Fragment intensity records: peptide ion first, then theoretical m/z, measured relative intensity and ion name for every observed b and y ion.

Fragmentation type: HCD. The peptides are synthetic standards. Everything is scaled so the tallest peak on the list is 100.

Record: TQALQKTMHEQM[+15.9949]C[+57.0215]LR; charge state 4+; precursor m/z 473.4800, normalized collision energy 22
1) 175.119|3 "y1"
2) 230.114|16 "b2"
3) 288.203|2 "y2"
4) 301.151|4 "b3"
5) 426.689|2 "y6^2+"
6) 450.542|3 "y10^3+"
7) 451.742|10 "b8^2+"
8) 493.228|4 "y11^3+"
9) 520.271|4 "b9^2+"
10) 530.923|9 "y12^3+"
11) 554.602|100 "y13^3+"
12) 560.738|3 "y8^2+"
13) 597.288|26 "y14^3+"
14) 611.262|12 "y9^2+"
15) 675.310|6 "y10^2+"
16) 723.328|2 "y5"
17) 739.339|2 "y11^2+"
18) 831.400|2 "y13^2+"

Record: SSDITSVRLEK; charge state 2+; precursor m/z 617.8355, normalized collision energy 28
1) 147.113|14 "y1"
2) 175.071|10 "b2"
3) 276.155|3 "y2"
4) 290.098|63 "b3"
5) 389.239|4 "y3"
6) 403.182|12 "b4"
7) 416.748|5 "y7^2+"
8) 423.719|1 "b8^2+"
9) 473.290|29 "y8^2+"
10) 504.230|9 "b5"
11) 530.803|31 "y9^2+"
12) 544.783|1 "b10^2+"
13) 545.341|11 "y4"
14) 574.320|14 "y10^2+"
15) 644.409|12 "y5"
16) 690.330|1 "b7"
17) 731.441|41 "y6"
18) 832.489|100 "y7"
19) 846.432|5 "b8"
20) 945.573|14 "y8"
21) 959.516|5 "b9"
22) 1060.600|15 "y9"
23) 1088.558|15 "b10"

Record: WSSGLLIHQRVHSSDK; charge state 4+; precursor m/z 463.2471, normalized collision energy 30
1) 147.113|24 "y1"
2) 262.140|3 "y2"
3) 274.119|2 "b2"
4) 349.172|6 "y3"
5) 365.188|20 "y9^3+"
6) 402.883|9 "y10^3+"
7) 414.720|2 "y7^2+"
8) 436.204|15 "y4"
9) 440.577|13 "y11^3+"
10) 478.272|9 "y12^3+"
11) 478.749|23 "y8^2+"
12) 497.279|18 "y13^3+"
13) 526.290|18 "y14^3+"
14) 531.256|2 "b5"
15) 547.279|100 "y9^2+"
16) 555.301|23 "y15^3+"
17) 568.625|12 "b15^3+"
18) 573.263|8 "y5"
19) 603.821|60 "y10^2+"
20) 660.363|56 "y11^2+"
21) 716.905|16 "y12^2+"
22) 745.415|43 "y13^2+"
23) 788.931|10 "y14^2+"
24) 828.432|3 "y7"
25) 956.491|7 "y8"
26) 1093.550|6 "y9"

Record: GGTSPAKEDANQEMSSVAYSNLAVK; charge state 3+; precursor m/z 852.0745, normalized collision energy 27
1) 147.113|13 "y1"
2) 317.218|11 "y3"
3) 544.345|8 "y5"
4) 578.765|13 "b12^2+"
5) 631.377|26 "y6"
6) 643.286|51 "b13^2+"
7) 708.807|7 "b14^2+"
8) 794.441|50 "y7"
9) 820.901|9 "y15^2+"
10) 843.384|9 "b9"
11) 865.478|100 "y8"
12) 964.546|23 "y9"
13) 1028.464|28 "b11"
14) 1051.578|23 "y10"
15) 1138.610|28 "y11"
16) 1156.523|10 "b12"
17) 1269.651|18 "y12"
18) 1285.566|10 "b13"

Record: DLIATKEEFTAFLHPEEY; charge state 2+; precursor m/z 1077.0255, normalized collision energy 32
1) 182.081|6 "y1"
2) 229.118|57 "b2"
3) 311.124|9 "y2"
4) 342.202|55 "b3"
5) 413.239|23 "b4"
6) 514.287|11 "b5"
7) 537.219|100 "y4"
8) 674.278|27 "y5"
9) 771.425|10 "b7"
10) 808.920|8 "b14^2+"
11) 820.386|17 "y13^2+"
12) 906.428|12 "y15^2+"
13) 934.430|10 "y7"
14) 962.970|9 "y16^2+"
15) 986.489|8 "b17^2+"
16) 1005.468|12 "y8"
17) 1047.536|8 "b9"
18) 1106.515|10 "y9"
19) 1253.584|11 "y10"

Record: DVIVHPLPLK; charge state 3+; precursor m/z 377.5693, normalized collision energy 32
1) 147.113|36 "y1"
2) 215.103|15 "b2"
3) 260.197|11 "y2"
4) 284.197|5 "y5^2+"
5) 328.187|2 "b3"
6) 352.726|41 "y6^2+"
7) 357.250|100 "y3"
8) 402.261|6 "y7^2+"
9) 427.255|1 "b4"
10) 458.803|4 "y8^2+"
11) 470.334|13 "y4"
12) 564.314|1 "b5"
13) 567.386|63 "y5"
14) 704.445|10 "y6"
15) 774.451|1 "b7"
16) 803.514|3 "y7"